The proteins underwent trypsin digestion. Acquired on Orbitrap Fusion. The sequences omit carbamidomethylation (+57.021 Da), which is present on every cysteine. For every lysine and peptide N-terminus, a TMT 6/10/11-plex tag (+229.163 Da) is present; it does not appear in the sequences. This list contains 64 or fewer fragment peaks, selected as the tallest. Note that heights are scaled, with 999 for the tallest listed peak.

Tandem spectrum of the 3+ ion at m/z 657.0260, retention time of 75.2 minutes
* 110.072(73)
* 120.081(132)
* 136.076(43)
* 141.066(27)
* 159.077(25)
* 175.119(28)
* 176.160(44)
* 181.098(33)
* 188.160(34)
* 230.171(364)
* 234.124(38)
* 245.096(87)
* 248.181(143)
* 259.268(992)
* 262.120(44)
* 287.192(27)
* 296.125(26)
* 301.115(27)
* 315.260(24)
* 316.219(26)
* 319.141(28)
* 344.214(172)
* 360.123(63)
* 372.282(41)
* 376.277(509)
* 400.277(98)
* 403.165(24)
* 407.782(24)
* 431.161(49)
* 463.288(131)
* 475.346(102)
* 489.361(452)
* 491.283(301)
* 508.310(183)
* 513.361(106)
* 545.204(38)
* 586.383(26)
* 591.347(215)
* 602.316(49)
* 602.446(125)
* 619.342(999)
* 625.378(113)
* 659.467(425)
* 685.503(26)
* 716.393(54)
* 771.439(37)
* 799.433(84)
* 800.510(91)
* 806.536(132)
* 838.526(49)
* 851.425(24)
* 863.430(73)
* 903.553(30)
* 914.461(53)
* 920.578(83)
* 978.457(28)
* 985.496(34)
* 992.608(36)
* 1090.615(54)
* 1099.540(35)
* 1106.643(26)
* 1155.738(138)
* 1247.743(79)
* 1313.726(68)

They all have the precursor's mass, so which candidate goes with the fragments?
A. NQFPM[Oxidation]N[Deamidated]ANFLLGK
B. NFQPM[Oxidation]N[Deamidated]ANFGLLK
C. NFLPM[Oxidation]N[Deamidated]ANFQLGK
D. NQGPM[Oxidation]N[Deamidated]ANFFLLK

The peptide is NFQPM[Oxidation]N[Deamidated]ANFGLLK (B).

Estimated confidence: 95%
Peak annotations: 619.342 b3, 376.277 y1, 489.361 y2, 659.467 y4, 230.171 whole tag, 491.283 b2, 591.347 a3, 344.214 b1, 120.081 imm(F), 806.536 y5, 463.288 a2, 602.446 y3, 245.096 int PM[Oxidation], 799.433 b5-CH4SO, 920.578 y6, 863.430 b5, 360.123 int PM[Oxidation]N[Deamidated], 716.393 b4, 914.461 b6-CH4SO, 431.161 int PM[Oxidation]N[Deamidated]A, 602.316 b3-NH3, 262.120 int NF, 234.124 int NF-CO, 545.204 int PM[Oxidation]N[Deamidated]AN, 1099.540 b8-CH4SO, 985.496 b7-CH4SO, 903.553 y6-NH3, 978.457 b6, 319.141 int NFG, 301.115 int N[Deamidated]AN, 316.219 a1, 1106.643 y8